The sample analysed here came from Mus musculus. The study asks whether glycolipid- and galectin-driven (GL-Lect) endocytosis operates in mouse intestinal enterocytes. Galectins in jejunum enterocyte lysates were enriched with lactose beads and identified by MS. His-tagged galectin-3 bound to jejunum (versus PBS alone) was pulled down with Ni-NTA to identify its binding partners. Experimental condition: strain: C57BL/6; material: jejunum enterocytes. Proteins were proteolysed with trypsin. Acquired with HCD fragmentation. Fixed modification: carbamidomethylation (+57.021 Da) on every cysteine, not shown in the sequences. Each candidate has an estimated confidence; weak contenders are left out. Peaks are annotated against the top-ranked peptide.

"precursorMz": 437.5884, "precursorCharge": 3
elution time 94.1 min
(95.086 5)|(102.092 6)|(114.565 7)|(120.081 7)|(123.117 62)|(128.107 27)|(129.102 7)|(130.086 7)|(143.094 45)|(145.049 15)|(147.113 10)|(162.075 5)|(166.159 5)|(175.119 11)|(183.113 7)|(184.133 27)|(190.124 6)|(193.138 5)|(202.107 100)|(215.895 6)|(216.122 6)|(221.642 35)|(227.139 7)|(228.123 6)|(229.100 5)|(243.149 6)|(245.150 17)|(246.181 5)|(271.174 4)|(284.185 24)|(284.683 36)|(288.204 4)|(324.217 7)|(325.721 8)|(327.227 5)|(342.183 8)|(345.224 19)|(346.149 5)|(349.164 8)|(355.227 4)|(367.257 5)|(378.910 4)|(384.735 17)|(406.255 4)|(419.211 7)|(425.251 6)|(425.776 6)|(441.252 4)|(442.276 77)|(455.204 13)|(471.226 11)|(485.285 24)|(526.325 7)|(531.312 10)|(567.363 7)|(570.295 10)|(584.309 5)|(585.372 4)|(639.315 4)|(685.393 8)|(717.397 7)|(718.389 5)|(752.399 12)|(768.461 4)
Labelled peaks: 175.119: y1+, 221.642: y4++, 271.174: y5++, 288.204: y2+, 342.183: int. PML, 345.224: y3+, 425.251: y4-NH3+, 441.252: b4+, 442.276: y4+, 471.226: int. PMLE, 570.295: b5+, 584.309: int. PMLEL, 752.399: b7-H2O+
Matches:
- VPMLELSVPGIR (confidence 99%)
Modifications: none | Formula: C59H103N15O16S | Theoretical neutral mass: 1309.7428 Da | Mass error: +0.4 ppm | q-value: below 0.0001 | Organism: Mus musculus | Precursor neutral mass: 1309.743 Da | Residues whose order the peaks leave open: V1-L4, L6-S7